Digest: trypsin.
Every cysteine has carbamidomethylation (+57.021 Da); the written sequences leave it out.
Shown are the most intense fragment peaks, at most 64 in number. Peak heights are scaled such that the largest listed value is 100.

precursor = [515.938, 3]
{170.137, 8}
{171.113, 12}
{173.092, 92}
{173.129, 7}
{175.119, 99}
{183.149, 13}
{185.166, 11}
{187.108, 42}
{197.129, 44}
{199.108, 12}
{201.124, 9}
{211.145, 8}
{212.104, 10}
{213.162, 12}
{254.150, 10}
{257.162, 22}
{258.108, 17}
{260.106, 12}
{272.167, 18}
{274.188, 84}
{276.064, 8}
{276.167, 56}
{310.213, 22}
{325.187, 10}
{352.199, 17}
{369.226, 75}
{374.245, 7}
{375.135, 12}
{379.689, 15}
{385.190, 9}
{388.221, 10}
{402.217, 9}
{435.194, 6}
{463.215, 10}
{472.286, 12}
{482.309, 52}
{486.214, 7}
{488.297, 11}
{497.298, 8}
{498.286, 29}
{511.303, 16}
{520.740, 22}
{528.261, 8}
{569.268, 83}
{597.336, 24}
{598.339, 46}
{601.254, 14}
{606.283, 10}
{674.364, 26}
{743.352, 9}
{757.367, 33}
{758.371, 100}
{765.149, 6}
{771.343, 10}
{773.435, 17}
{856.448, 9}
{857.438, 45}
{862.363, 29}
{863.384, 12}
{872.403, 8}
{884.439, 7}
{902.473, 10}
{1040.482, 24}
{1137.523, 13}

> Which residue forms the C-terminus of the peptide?
Residue: arginine (R).

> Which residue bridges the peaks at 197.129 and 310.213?
Observed 113.084, residue mass 113.084, matched to leucine or isoleucine (L/I).

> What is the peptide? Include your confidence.
PVLVPPAEHSQDTR
Est. probability: 0.99
Next best: none

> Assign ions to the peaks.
[(175.119, "y1"), (197.129, "b2"), (276.167, "y2"), (310.213, "b3"), (463.215, "y8-H2O^2"), (520.740, "y9^2"), (569.268, "y10^2"), (606.283, "y5"), (743.352, "y6"), (1040.482, "y9"), (1137.523, "y10")]

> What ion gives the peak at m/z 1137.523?
What appears at m/z 1137.523 is y10, namely the last 10 residues (PPAEHSQDTR), charge 1+.

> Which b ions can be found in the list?
b2 and b3.

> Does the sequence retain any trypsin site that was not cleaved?
Missed cleavages: none.

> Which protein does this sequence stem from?
Coiled-coil domain containing 105 (TEKTL1, M3YXK1, Mustela putorius), residues 2 to 15.